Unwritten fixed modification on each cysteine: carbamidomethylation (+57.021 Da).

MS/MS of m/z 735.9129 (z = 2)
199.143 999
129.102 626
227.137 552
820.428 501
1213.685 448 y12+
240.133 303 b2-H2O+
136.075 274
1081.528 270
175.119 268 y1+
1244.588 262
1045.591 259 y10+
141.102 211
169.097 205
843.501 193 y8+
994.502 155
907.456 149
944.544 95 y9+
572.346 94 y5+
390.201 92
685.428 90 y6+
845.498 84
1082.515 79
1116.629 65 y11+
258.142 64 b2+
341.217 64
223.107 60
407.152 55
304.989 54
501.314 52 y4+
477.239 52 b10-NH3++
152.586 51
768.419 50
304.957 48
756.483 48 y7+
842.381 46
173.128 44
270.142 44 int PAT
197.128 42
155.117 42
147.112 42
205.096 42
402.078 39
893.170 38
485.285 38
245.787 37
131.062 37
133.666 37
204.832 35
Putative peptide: KEPATTSALALVNR
Estimated probability: 0.99
Other contenders: none
Mods: none
Formula: C63H111N19O21
Calculated mass: 1469.8202 Da
Share of listed intensity explained: 28%
Bond coverage: 10 of 13
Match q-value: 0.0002
Protein: Aurora kinase B (Aurkb, O70126)
Organism: Mus musculus
Neutral mass: 1469.811 Da
Order taken from the database: K1-E2, L11-N13

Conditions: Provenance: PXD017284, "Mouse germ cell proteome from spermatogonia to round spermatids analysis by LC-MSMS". The origin of the sample is Mus musculus. Sample conditions: material: male germ cells; fraction: fraction 4. Cleaved with trypsin. For these measurements the instrument was Q Exactive HF and fragmentation was done by HCD.